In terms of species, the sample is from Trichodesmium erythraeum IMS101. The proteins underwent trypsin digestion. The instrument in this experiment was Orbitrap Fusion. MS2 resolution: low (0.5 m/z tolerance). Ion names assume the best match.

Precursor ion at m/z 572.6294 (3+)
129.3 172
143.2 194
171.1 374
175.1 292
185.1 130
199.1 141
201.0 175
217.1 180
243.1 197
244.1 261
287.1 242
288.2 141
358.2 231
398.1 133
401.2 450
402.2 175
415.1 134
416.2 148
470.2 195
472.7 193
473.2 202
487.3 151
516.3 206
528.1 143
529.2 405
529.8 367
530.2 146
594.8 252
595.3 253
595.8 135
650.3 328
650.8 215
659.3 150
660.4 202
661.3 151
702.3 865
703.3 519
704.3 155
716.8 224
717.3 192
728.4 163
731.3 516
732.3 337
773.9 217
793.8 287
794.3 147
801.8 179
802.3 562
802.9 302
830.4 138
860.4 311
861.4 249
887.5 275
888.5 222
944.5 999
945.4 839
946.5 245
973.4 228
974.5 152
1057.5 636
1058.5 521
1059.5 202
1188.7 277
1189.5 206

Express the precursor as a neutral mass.
1714.866 Da, calculated as (m/z − 1.00728) × 3.

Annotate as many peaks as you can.
| m/z | ion |
|---|---|
| 143.2 | a2 or b3++ |
| 171.1 | b2 |
| 175.1 | y1 |
| 288.2 | y2 |
| 401.2 | y3 |
| 415.1 | b8++ |
| 473.2 | y9++ |
| 516.3 | y4 |
| 528.1 | b5 |
| 529.2 | y10++ |
| 595.3 | y11++ |
| 659.3 | b6 or y12++ |
| 702.3 | y6 |
| 703.3 | y6 M+1 |
| 716.8 | y13++ |
| 773.9 | y14++ |
| 802.3 | y15++ |
| 830.4 | y7 |
| 887.5 | y8 |
| 944.5 | y9 |
| 1057.5 | y10 |
| 1058.5 | y10 M+1 |
| 1188.7 | y11 |
| 1189.5 | y11 M+1 |

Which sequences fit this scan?
LGNDQMLGGKGEDILR (prob. 0.99)